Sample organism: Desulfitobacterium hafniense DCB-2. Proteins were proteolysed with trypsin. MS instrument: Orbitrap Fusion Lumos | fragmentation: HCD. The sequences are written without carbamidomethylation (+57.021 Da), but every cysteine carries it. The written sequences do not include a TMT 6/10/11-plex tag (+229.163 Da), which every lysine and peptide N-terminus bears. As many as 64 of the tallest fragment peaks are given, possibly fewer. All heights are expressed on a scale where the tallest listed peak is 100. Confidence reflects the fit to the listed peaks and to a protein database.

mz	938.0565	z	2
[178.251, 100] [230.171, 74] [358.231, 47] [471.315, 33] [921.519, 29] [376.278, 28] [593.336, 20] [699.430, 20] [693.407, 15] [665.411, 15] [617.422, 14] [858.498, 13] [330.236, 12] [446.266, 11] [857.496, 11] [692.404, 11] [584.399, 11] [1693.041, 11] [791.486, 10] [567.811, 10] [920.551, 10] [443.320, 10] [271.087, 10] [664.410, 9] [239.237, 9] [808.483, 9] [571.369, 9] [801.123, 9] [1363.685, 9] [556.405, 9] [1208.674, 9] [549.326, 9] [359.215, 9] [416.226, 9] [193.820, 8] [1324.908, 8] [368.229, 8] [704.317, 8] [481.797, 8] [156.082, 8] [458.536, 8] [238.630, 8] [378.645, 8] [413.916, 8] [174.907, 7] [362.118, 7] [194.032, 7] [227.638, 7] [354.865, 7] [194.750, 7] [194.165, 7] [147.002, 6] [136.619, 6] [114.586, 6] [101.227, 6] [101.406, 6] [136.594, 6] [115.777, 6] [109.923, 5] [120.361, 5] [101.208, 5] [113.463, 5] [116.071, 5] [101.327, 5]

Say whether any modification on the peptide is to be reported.
Modifications to report: none.

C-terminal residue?
Lysine [K].

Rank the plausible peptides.
QLIDTGVQSSGLAK (confidence 99%)

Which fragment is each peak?
y(1) +K at 376.278, y(4) +GLA at 617.422, y(6) +SS at 791.486, b(1) +Q at 358.231, b(2) +L at 471.315, b(3) +I at 584.399, b(4) +D at 699.430, b(6) +TG at 857.496, a(1) at 330.236, a(2) at 443.320, a(3) at 556.405, intact tag at 230.171

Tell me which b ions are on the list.
b1, b2, b3, b4 and b6.

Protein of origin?
Proton-translocating NADH-quinone oxidoreductase, chain M (Dhaf_3742, B8FRJ8), residues 492 to 505.

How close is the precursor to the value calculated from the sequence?
That is an error of +5.6 ppm, since the calculated m/z is 938.0512.

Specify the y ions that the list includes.
y1, y4 and y6.